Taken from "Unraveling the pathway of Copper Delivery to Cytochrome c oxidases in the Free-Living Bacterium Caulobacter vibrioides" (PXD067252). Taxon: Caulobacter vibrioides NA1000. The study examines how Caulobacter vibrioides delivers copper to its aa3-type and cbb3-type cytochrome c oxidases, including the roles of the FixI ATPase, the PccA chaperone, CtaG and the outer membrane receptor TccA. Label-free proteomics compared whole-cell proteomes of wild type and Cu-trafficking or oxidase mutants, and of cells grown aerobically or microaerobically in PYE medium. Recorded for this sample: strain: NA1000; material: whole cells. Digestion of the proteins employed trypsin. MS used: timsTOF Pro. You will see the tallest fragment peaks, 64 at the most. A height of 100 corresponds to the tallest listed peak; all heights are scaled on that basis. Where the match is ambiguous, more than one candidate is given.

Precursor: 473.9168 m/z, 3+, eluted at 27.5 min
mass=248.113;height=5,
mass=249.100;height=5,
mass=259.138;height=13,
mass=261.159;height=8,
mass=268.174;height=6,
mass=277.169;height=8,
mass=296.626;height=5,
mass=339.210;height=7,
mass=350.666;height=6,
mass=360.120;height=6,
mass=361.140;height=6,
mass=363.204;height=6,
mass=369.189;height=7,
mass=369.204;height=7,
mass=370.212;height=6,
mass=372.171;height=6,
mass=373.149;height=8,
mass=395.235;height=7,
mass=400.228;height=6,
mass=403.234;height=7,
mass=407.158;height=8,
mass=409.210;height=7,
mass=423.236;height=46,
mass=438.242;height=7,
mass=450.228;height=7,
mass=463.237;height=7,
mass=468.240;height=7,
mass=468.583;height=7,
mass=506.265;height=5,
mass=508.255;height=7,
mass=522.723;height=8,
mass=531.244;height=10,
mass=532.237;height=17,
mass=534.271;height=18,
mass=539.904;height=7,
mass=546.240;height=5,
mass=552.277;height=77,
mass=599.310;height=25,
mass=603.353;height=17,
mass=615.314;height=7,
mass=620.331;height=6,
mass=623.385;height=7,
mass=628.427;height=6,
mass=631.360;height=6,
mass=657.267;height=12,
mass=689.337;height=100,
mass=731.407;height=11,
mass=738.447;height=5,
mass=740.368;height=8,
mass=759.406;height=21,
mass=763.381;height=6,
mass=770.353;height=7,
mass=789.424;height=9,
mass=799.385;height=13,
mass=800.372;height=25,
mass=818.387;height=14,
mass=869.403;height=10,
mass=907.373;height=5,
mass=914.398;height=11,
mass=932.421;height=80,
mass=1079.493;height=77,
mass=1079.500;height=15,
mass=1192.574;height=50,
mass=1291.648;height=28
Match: KVLFDQHEFTR
Assignment confidence: almost certain, 99%
Modifications: none
Molecular formula: C65H98N18O18
Theoretical neutral mass: 1418.7306 Da
Precursor error: -1.5 ppm
Bonds covered: 8 of 10
Measured neutral mass: 1418.729 Da
Order not shown by the fragments: F9-R11
Marked peaks:
259.138 y(2)-NH3
261.159 internal LF
423.236 y(3)
468.240 parent-NH3^3+
531.244 y(8)-H2O^2+
534.271 y(4)-H2O
552.277 y(4)
603.353 b(5)
689.337 y(5)
731.407 b(6)
799.385 y(6)-H2O
800.372 y(6)-NH3
932.421 y(7)
1079.493 y(8)
1192.574 y(9)
1291.648 y(10)